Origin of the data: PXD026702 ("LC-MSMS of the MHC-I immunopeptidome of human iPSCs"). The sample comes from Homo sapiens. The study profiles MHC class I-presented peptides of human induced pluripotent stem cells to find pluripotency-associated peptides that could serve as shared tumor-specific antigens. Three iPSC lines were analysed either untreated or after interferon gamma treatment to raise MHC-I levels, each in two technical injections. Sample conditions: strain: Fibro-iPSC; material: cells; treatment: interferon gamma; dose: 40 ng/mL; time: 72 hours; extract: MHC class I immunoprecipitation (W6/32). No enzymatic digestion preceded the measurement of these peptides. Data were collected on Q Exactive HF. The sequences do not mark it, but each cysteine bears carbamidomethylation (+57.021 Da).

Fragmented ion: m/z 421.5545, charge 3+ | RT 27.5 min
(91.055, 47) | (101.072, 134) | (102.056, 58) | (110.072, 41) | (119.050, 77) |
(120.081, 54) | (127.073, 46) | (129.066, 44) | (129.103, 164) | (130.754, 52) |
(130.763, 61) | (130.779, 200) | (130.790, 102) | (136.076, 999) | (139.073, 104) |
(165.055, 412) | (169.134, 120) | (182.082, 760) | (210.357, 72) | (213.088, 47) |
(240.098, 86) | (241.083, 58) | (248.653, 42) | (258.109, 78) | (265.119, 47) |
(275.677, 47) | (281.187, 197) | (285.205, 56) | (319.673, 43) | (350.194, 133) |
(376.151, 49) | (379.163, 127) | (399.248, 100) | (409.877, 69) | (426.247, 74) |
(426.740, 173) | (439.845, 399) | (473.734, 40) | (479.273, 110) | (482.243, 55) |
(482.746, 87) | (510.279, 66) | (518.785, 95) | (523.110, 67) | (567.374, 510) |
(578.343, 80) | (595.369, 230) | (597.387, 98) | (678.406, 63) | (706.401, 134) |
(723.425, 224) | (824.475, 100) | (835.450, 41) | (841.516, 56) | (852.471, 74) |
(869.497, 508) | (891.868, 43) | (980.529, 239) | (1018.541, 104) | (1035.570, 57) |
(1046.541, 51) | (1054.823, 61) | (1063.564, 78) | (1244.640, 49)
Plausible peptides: {"RKNPVQEQTY": "99%"}
Modified residues: none; Calculated mass: 1261.6415 Da; Mass error: +0.1 ppm; Matched intensity: 48%; Backbone bonds with an ion: 8 of 9; Protein: Activating signal cointegrator 1 complex subunit 1 (ASCC1, Q8N9N2); Residues: 17-26; Taxon: Homo sapiens; Order not shown by the fragments: R1-K2
Marked peaks: immonium Y (136.076), y1 (182.082), a5 (567.374), b8 (980.529), b5 (595.369), b6 (723.425), b7²⁺ (426.740), immonium Q (101.072), b6-NH3 (706.401), b4-NH3 (479.273), b3 (399.248), a7 (824.475), b5-NH3 (578.343), b9-H2O (1063.564), b7 (852.471), immonium E (102.056), b2 (285.205), y2-H2O (265.119), b4²⁺ (248.653), b7-NH3 (835.450)